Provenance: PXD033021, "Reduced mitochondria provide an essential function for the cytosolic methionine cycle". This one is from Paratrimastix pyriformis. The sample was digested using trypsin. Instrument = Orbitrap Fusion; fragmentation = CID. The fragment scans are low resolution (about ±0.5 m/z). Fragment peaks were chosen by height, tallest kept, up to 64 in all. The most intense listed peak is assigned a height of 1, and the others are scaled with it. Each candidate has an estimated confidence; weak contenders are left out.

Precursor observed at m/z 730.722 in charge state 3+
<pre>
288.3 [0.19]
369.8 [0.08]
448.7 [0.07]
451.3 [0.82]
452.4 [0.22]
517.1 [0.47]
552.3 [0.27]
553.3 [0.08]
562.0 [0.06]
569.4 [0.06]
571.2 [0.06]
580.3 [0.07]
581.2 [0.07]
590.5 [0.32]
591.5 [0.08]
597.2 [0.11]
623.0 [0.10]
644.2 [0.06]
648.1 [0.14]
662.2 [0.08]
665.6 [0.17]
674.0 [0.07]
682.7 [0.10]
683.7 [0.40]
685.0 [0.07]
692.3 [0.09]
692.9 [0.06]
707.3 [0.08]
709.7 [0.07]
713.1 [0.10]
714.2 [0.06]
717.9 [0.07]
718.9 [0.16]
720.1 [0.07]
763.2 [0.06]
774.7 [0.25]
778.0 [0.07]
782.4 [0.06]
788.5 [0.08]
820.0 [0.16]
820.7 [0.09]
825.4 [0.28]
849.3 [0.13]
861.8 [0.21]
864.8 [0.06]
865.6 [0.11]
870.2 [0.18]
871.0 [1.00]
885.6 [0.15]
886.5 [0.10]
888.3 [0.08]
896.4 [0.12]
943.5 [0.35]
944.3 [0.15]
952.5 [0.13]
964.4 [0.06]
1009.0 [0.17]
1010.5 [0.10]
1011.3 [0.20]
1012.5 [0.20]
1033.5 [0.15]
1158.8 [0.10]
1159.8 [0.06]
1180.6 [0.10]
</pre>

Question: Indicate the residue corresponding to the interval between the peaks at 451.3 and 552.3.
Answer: A difference of 101.0 is observed; it matches threonine (T), residue mass 101.0.

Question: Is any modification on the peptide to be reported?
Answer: Yes; a TMT 6/10/11-plex tag on the N-terminus and carbamidomethylation on C12.

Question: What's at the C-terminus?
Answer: Residue: arginine (R).

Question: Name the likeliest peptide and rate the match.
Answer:
- [TMT6plex]-LTALGAEFFDAC[Carbamidomethyl]LTYLR - confident, 99%

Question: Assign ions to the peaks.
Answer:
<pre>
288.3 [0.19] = y2
369.8 [0.08] = unassigned
448.7 [0.07] = unassigned
451.3 [0.82] = y3
452.4 [0.22] = y3 isotope
517.1 [0.47] = b8++
552.3 [0.27] = y4
553.3 [0.08] = y4 isotope
562.0 [0.06] = unassigned
569.4 [0.06] = unassigned
571.2 [0.06] = unassigned
580.3 [0.07] = unassigned
581.2 [0.07] = unassigned
590.5 [0.32] = b9++
591.5 [0.08] = unassigned
597.2 [0.11] = unassigned
623.0 [0.10] = unassigned
644.2 [0.06] = unassigned
648.1 [0.14] = b10++
662.2 [0.08] = unassigned
665.6 [0.17] = unassigned
674.0 [0.07] = unassigned
682.7 [0.10] = unassigned
683.7 [0.40] = b11++
685.0 [0.07] = unassigned
692.3 [0.09] = unassigned
692.9 [0.06] = unassigned
707.3 [0.08] = unassigned
709.7 [0.07] = unassigned
713.1 [0.10] = unassigned
714.2 [0.06] = unassigned
717.9 [0.07] = y11++
718.9 [0.16] = unassigned
720.1 [0.07] = unassigned
763.2 [0.06] = unassigned
774.7 [0.25] = unassigned
778.0 [0.07] = unassigned
782.4 [0.06] = unassigned
788.5 [0.08] = unassigned
820.0 [0.16] = b13++
820.7 [0.09] = unassigned
825.4 [0.28] = y6
849.3 [0.13] = unassigned
861.8 [0.21] = unassigned
864.8 [0.06] = unassigned
865.6 [0.11] = unassigned
870.2 [0.18] = unassigned
871.0 [1.00] = unassigned
885.6 [0.15] = b7
886.5 [0.10] = b7 isotope
888.3 [0.08] = unassigned
896.4 [0.12] = y7
943.5 [0.35] = unassigned
944.3 [0.15] = unassigned
952.5 [0.13] = unassigned
964.4 [0.06] = unassigned
1009.0 [0.17] = unassigned
1010.5 [0.10] = unassigned
1011.3 [0.20] = unassigned
1012.5 [0.20] = unassigned
1033.5 [0.15] = unassigned
1158.8 [0.10] = unassigned
1159.8 [0.06] = unassigned
1180.6 [0.10] = unassigned
</pre>

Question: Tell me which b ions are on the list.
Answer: b7, b8, b9, b10, b11 and b13.